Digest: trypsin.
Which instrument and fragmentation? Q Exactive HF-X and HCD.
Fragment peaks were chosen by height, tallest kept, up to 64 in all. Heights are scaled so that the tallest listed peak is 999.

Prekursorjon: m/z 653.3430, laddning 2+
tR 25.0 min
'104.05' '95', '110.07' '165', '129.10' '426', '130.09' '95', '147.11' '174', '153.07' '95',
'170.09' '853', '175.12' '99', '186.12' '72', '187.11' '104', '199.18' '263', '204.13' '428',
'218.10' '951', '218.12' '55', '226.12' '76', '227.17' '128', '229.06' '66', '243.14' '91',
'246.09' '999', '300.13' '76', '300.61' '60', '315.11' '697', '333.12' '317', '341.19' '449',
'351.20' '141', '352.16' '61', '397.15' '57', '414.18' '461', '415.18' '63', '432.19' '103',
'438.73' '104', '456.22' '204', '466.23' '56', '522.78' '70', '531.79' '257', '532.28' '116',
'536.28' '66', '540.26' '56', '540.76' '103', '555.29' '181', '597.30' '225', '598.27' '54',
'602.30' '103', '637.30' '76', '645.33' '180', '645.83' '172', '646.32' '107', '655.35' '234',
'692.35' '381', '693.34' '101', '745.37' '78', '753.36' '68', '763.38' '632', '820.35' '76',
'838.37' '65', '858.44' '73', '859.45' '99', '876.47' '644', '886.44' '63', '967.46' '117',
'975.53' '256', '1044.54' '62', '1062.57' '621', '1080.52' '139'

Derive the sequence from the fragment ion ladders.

Neutral precursor mass: 1304.671 Da, from m/z 653.3430 at charge 2+.

y series, C-terminal residue first, counted from water plus a proton (19.018):
y1 147.11: +128.09 = K
y2 204.13: +57.02 = G
y3 341.19: +137.06 = H
y4 456.22: +115.03 = D
y5 555.29: +99.07 = V
y6 692.35: +137.06 = H
y7 763.38: +71.03 = A
y8 876.47: +113.09 = L/I
y9 975.53: +99.06 = V
What is left from the last y ion to MH+: 330.15 = a gap that this step does not resolve

These steps get as far as {330.15}VLAHVDHGK, leaving the gaps open. I and L are not distinguished.

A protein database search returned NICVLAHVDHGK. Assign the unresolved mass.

330.15 Da is NIC, whose residues add up to 330.136.
Its calculated mass is 1304.666 Da, and the precursor gives 1304.671.

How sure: confident
Peak labels:
147.11  y1
204.13  y2
341.19  y3
456.22  y4
555.29  y5
692.35  y6
763.38  y7
876.47  y8
438.73  y8(2+)
975.53  y9
129.10  y1-18
130.09  y1-17
186.12  y2-18
187.11  y2-17
745.37  y7-18
859.45  y8-17
597.30  b6-17
352.16  internal HVD
110.07  imm(H)